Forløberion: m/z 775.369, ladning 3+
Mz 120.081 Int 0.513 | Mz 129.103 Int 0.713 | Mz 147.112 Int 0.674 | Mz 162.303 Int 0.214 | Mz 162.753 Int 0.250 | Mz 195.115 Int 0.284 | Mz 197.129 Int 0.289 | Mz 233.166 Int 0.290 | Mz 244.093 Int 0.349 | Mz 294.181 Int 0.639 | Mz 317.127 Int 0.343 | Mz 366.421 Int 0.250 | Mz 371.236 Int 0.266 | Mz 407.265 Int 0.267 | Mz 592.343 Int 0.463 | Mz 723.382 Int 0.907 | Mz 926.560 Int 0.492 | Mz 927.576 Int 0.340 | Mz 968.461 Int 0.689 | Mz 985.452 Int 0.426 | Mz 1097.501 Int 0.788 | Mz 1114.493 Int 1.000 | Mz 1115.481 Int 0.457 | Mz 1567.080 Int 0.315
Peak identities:
147.112	y1 +K
294.181	y2 +F
407.265	y3 +I
592.343	y5 +NA
723.382	y6 +M
968.461	y8 +NM
1097.501	y9 +E
985.452	b8
1114.493	b9 +E
129.103	y1-H2O
244.093	internal EN
317.127	internal MNA
120.081	imm F
Suggested sequence: KELQENQDEIENMMNAIFK
Estimated confidence: high, 99%
Molecular formula: C98H158N26O35S2; Calculated monoisotopic mass: 2323.0824 Da; Matched intensity: 69%; Bonds covered: 9 of 18; Precursor neutral mass: 2323.085 Da

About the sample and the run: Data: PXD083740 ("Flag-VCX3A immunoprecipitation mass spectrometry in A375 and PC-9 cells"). Sample origin: Homo sapiens. Recorded for this sample: material: nuclear extract; genotype: doxycycline-inducible 3xFlag-VCX3A; extract: anti-Flag immunoprecipitate. Protease for the digest: trypsin. Spectra were acquired by HCD fragmentation; the instrument was Q Exactive HF.